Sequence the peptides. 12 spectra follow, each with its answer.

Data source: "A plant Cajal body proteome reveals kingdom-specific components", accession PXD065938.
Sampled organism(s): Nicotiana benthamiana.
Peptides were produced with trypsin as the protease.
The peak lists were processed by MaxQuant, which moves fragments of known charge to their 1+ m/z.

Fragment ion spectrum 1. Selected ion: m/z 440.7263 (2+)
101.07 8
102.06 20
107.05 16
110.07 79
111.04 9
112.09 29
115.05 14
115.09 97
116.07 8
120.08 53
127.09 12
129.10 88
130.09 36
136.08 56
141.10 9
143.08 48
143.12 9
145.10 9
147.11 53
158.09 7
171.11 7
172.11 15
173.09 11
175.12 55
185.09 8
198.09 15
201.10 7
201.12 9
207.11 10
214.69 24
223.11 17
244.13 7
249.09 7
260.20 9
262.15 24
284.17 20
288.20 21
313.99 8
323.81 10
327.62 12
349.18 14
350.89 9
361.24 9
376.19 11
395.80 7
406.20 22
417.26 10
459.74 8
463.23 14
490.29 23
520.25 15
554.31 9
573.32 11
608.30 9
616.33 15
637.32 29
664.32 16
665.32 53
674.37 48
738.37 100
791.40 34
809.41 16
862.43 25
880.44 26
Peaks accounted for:
y1	147.11
y2	260.20
y3	361.24
y4	490.29
y5	637.32
y6	738.37
y7	809.41
b2	143.08
b3	244.13
y1-H2O	129.10
y1-NH3	130.09
y5-CH4SO	573.32
y6-CH4SO	674.37
y7-H2O	791.40
a2	115.09
imm E	102.06
Ranking: {"AATM(ox)ETIK": "99%"}
Precursor mass error: +1.0 ppm

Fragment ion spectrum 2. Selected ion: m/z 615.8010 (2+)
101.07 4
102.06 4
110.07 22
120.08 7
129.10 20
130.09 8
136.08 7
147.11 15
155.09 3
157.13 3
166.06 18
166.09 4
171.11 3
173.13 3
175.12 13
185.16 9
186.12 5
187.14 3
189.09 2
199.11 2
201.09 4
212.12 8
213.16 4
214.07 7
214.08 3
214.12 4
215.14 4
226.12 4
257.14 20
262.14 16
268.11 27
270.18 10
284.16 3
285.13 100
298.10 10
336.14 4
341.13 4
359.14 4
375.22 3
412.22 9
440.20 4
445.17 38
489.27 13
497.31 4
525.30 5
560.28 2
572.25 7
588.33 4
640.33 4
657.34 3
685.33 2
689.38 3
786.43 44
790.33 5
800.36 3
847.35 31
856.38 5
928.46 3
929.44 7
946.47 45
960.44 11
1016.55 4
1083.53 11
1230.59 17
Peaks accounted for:
y1	147.11
y2	262.14
y3	375.22
y4	489.27
y5	588.33
y6	689.38
y7	786.43
y8	946.47
y9	1083.53
b2	285.13
b3	445.17
b7	856.38
y1-H2O	129.10
y1-NH3	130.09
y8-H2O	928.46
y8-NH3	929.44
a2	257.14
prec	1230.59
internal PT-CO	171.11
internal VN-CO	186.12
internal PT	199.11
internal VN	214.12
internal HC(cam)	298.10
internal C(cam)PT-H2O	341.13
internal C(cam)PT	359.14
internal PTVN	412.22
internal PTVNI	525.30
internal PTVNID	640.33
imm H	110.07
imm F	120.08
Ranking: {"FHC(cam)PTVNIDK": "99%"}
Precursor mass error: +0.9 ppm

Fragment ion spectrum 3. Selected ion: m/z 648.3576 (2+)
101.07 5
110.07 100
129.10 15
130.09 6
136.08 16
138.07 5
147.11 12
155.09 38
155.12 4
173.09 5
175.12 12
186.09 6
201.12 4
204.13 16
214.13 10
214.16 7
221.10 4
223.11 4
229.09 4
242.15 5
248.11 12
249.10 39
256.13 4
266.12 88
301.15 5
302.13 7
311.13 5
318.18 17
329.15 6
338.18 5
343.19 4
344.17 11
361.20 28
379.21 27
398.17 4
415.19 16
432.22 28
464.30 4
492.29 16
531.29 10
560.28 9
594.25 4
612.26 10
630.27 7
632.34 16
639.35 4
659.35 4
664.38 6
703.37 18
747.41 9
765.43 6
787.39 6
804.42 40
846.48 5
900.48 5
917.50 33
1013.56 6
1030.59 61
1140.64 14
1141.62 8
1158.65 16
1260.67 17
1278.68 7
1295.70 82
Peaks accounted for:
y1	147.11
y2	204.13
y3	318.18
y4	432.22
y5	531.29
y6	632.34
y7	703.37
y8	804.42
y9	917.50
y10	1030.59
y11	1158.65
b2	266.12
b3	379.21
b4	492.29
b6	664.38
b7	765.43
y1-H2O	129.10
y1-NH3	130.09
y3-NH3	301.15
y4-NH3	415.19
y7-H2O 2+	343.19
y8-NH3	787.39
y9-NH3	900.48
y10-NH3	1013.56
y11-H2O	1140.64
y11-NH3	1141.62
b2-H2O	248.11
b2-NH3	249.10
b3-H2O	361.20
b7-H2O	747.41
b8-H2O	846.48
a4	464.30
prec-H2O 2+	639.35
prec	1295.70
internal TA	173.09
internal TV	201.12
internal QL-CO	214.16
internal NN	229.09
internal QL	242.15
imm Q	101.07
imm H	110.07
Ranking: {"HQLITATVNNGK": "99%"}
Precursor mass error: +1.0 ppm

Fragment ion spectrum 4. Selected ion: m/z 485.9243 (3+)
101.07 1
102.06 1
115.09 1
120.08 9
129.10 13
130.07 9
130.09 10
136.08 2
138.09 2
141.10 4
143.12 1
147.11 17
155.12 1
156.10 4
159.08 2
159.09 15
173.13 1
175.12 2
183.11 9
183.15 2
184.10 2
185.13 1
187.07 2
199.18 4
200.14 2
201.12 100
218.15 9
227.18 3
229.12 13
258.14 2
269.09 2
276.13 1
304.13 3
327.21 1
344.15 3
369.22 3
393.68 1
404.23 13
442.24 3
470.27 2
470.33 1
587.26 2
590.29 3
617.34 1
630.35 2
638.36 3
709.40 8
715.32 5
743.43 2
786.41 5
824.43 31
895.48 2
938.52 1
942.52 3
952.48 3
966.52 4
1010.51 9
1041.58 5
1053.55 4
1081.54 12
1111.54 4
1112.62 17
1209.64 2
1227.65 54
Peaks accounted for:
y1	147.11
y2	218.15
y3	404.23
y5	590.29
y7	786.41
y8	942.52
y9	1041.58
y10	1112.62
y11	1227.65
b2	229.12
b3	344.15
y1-H2O	129.10
y1-NH3	130.09
y2-H2O	200.14
y11-H2O	1209.64
a2	201.12
internal DA-CO	159.08
internal DA	187.07
internal AVR	327.21
internal DAVR	442.24
imm W	159.09
Ranking: {"DLDAVRPVADWAK": "99%"}
Precursor mass error: -0.5 ppm

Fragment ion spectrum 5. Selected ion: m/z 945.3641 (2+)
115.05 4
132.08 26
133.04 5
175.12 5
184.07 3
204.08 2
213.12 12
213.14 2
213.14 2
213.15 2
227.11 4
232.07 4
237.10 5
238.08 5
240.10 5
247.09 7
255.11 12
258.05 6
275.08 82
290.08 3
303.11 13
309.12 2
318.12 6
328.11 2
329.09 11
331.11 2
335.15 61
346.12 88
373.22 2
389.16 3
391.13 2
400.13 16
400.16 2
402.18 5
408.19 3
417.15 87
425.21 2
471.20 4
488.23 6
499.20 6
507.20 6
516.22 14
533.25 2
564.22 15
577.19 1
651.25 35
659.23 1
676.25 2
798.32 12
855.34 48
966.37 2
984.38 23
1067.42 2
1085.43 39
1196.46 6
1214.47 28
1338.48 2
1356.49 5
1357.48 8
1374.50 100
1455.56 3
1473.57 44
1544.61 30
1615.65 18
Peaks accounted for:
y1	175.12
y2	335.15
y4	507.20
y5	564.22
y6	651.25
y7	798.32
y8	855.34
y9	984.38
y10	1085.43
y11	1214.47
y12	1374.50
y13	1473.57
y14	1544.61
y15	1615.65
b2	275.08
b3	346.12
b4	417.15
b5	516.22
b6	676.25
y9-H2O	966.37
y10-H2O	1067.42
y11-H2O	1196.46
y12-H2O	1356.49
y12-NH3	1357.48
y13-H2O	1455.56
b2-NH3	258.05
b3-H2O	328.11
b3-NH3	329.09
b4-NH3	400.13
b5-NH3	499.20
b6-NH3	659.23
a2	247.09
a3	318.12
a4	389.16
a5	488.23
internal GG	115.05
internal C(cam)A-CO	204.08
internal C(cam)A	232.07
internal C(cam)E	290.08
internal C(cam)AA	303.11
internal C(cam)ET	391.13
internal C(cam)AAV	402.18
imm C(cam)	133.04
Ranking: {"NC(cam)AAVC(cam)ETEGFSGGDC(cam)R": "99%"}
Precursor mass error: -0.1 ppm

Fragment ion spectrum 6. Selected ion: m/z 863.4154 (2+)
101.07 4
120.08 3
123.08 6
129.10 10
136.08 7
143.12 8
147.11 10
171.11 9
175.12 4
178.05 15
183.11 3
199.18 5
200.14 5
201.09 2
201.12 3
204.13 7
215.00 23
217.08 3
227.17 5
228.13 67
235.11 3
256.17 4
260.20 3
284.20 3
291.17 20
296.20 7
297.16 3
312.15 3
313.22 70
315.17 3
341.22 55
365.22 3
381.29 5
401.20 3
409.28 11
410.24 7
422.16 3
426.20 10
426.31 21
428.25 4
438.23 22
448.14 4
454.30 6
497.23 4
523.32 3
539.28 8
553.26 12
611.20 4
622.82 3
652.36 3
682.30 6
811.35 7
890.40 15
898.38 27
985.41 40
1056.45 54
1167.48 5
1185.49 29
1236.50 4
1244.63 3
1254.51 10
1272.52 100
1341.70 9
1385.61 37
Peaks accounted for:
y1	147.11
y2	204.13
y3	291.17
y4	438.23
y5	553.26
y6	682.30
y7	811.35
y8	898.38
y9	985.41
y10	1056.45
y11	1185.49
y12	1272.52
y13	1385.61
b2	171.11
b3	228.13
b4	341.22
b5	454.30
y1-H2O	129.10
y11-H2O	1167.48
y12-H2O	1254.51
b6-H2O	523.32
b7-H2O	652.36
a2	143.12
a3	200.14
a4	313.22
a5	426.31
internal LS-H2O	183.11
internal LL-CO	199.18
internal EA	201.09
internal LS	201.12
internal SE	217.08
internal LL	227.17
internal FS	235.11
internal GLL	284.20
internal LSEA	401.20
imm F	120.08
Ranking: {"LGGLLSEASSEEDFSGK": "99%"}
Precursor mass error: +3.3 ppm

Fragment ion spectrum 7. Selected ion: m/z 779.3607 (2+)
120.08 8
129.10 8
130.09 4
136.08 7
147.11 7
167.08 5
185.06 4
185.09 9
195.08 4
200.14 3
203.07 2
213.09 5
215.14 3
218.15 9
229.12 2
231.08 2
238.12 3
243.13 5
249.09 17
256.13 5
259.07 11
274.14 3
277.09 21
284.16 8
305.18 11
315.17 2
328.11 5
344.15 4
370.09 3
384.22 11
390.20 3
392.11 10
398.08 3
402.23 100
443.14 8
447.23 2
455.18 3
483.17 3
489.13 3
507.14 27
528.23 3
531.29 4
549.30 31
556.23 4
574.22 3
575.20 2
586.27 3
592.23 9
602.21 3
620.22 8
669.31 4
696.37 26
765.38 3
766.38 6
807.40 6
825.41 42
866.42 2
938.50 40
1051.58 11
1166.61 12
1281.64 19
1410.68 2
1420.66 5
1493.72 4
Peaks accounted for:
y1	147.11
y2	218.15
y3	305.18
y4	402.23
y5	549.30
y6	696.37
y7	825.41
y8	938.50
y9	1051.58
y10	1166.61
y11	1281.64
y12	1410.68
b2	277.09
b3	392.11
b4	507.14
b5	620.22
y1-H2O	129.10
y1-NH3	130.09
y2-H2O	200.14
y4-H2O	384.22
y5-H2O	531.29
y7-H2O	807.40
b2-CH4SO	213.09
b2-H2O	259.07
b3-CH4SO	328.11
b4-CH4SO	443.14
b4-H2O	489.13
b5-CH4SO	556.23
b5-H2O	602.21
b6-CH4SO	669.31
a2	249.09
a5	592.23
internal PS-H2O	167.08
internal PS	185.09
internal LE-CO	215.14
internal DL	229.12
internal PSA-H2O	238.12
internal LE	243.13
internal PSA	256.13
internal DDL	344.15
internal LEF	390.20
imm F	120.08
Ranking: {"M(ox)EDDLLEFFPSAK": "99%"}
Precursor mass error: -0.0 ppm

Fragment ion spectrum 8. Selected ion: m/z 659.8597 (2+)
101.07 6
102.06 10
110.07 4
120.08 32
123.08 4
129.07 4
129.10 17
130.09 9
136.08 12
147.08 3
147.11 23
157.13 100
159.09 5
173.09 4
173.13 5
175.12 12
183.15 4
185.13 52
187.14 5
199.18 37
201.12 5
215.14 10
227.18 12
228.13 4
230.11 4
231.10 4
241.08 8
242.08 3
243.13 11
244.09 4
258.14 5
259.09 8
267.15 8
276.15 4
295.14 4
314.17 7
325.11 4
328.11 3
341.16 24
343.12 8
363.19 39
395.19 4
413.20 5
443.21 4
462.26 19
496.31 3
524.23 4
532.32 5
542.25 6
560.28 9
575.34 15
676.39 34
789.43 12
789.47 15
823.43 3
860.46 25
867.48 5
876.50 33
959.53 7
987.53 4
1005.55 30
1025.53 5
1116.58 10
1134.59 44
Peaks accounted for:
y1	147.11
y2	276.15
y3	363.19
y4	462.26
y5	575.34
y6	676.39
y7	789.47
y8	876.50
y9	1005.55
y10	1134.59
b2	185.13
b3	314.17
b4	443.21
y1-H2O	129.10
y1-NH3	130.09
y2-H2O	258.14
y9-H2O	987.53
y10-H2O	1116.58
a2	157.13
internal SL-CO	173.13
internal LT-CO	187.14
internal SL	201.12
internal LT	215.14
internal EE-CO	231.10
internal EE-H2O	241.08
internal LE	243.13
internal EE	259.09
imm E	102.06
Ranking: {"ALEESLTLVSEK": "99%"}
Precursor mass error: +1.6 ppm

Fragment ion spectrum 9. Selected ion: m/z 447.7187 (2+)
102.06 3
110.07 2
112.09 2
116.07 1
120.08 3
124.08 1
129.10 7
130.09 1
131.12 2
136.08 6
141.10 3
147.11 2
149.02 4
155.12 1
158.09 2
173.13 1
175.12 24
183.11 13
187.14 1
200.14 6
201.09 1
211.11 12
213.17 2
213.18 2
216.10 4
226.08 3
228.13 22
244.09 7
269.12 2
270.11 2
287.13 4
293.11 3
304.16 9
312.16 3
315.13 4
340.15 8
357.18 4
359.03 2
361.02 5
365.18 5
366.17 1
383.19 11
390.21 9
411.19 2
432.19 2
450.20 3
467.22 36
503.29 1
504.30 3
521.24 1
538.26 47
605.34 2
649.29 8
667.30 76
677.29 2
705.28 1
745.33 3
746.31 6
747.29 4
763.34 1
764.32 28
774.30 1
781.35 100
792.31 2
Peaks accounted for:
y1	175.12
y2	304.16
y3	467.22
y4	538.26
y5	667.30
y6	781.35
b2	228.13
b3	357.18
y1-NH3	158.09
y2-NH3	287.13
y3-NH3	450.20
y4-NH3	521.24
y5-H2O	649.29
y6-H2O	763.34
y6-NH3	764.32
b2-NH3	211.11
b3-NH3	340.15
b4-NH3	411.19
a2	200.14
internal EA	201.09
internal NE-CO	216.10
internal NE-H2O	226.08
internal NE	244.09
internal YE	293.11
internal NEA	315.13
imm E	102.06
imm R-NH3	112.09
imm Y	136.08
Ranking: {"INEAYER": "99%"}
Precursor mass error: -1.6 ppm

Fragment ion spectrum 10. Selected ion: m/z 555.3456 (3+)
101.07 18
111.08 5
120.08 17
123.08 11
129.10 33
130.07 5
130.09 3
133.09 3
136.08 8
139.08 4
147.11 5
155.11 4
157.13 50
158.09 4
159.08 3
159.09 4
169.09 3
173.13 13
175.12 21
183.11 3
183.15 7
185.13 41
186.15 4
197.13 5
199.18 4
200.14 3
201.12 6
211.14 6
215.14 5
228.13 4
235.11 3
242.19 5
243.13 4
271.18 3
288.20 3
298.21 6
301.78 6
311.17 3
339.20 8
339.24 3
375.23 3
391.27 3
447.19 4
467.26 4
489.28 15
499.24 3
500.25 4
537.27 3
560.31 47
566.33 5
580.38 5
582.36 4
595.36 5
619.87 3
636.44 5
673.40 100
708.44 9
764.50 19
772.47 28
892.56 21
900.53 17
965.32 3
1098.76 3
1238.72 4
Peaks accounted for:
y1	175.12
y2	288.20
y3	375.23
y4	489.28
y5	560.31
y6	673.40
y7	772.47
y8	900.53
y11	1238.72
y11 2+	619.87
b2	185.13
b3	298.21
b6	636.44
b7	764.50
b8	892.56
y1-NH3	158.09
y2-NH3	271.18
a2	157.13
internal SL-CO	173.13
internal SL-H2O	183.11
internal PL-CO	183.15
internal QV-CO	200.14
internal SL	201.12
internal PL	211.14
internal QV	228.13
internal IK	242.19
internal PLQ	339.20
internal IKP	339.24
internal PLQQ	467.26
internal PLQQV	566.33
imm Q	101.07
Ranking: {"ALIKPLQQVLANSLR": "99%"}
Precursor mass error: +0.3 ppm

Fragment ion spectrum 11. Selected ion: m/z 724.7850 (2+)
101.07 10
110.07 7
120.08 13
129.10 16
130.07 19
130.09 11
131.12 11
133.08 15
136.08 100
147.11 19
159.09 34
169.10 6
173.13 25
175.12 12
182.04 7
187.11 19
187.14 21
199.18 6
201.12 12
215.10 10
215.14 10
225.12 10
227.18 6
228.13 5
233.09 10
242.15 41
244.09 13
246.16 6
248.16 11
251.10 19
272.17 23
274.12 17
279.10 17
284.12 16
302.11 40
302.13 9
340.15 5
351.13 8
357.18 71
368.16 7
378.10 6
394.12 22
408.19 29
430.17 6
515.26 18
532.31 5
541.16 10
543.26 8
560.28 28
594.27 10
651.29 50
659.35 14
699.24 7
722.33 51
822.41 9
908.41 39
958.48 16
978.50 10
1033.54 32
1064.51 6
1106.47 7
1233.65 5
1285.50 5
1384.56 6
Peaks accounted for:
y1	147.11
y2	248.16
y3	408.19
y4	594.27
y5	651.29
y6	722.33
y7	908.41
y10	1285.50
b2	279.10
b3	394.12
b4	541.16
y1-H2O	129.10
y1-NH3	130.09
y9-CH4SO	1106.47
a2	251.10
internal DDM(ox)	378.10
imm Y	136.08
imm W	159.09
Ranking: {"YDDM(ox)WAGWC(cam)TK": "99%"}
Precursor mass error: +1.2 ppm

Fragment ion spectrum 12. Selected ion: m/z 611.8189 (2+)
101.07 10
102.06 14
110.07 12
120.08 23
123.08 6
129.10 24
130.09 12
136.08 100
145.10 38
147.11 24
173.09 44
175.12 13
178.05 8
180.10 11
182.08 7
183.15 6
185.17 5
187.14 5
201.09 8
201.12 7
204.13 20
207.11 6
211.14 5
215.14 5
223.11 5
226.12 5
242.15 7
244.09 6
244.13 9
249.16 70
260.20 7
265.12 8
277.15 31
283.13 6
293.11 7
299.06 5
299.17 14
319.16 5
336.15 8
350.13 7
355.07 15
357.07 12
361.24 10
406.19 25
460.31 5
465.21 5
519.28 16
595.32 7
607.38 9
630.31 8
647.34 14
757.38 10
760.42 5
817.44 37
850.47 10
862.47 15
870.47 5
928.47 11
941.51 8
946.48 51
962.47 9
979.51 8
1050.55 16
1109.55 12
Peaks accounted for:
y1	147.11
y2	204.13
y3	319.16
y5	519.28
y6	647.34
y7	760.42
y9	946.48
y10	1109.55
b2	277.15
b3	406.19
b7	817.44
y1-H2O	129.10
y1-NH3	130.09
y6-NH3	630.31
y9-H2O	928.47
a2	249.16
internal LS	201.12
internal IQ	242.15
internal YE-CO	265.12
internal YE	293.11
internal GIQ	299.17
internal YEG	350.13
imm Q	101.07
imm E	102.06
imm Y	136.08
Ranking: {"LYEGIQLSDGK": "99%"}
Precursor mass error: -0.7 ppm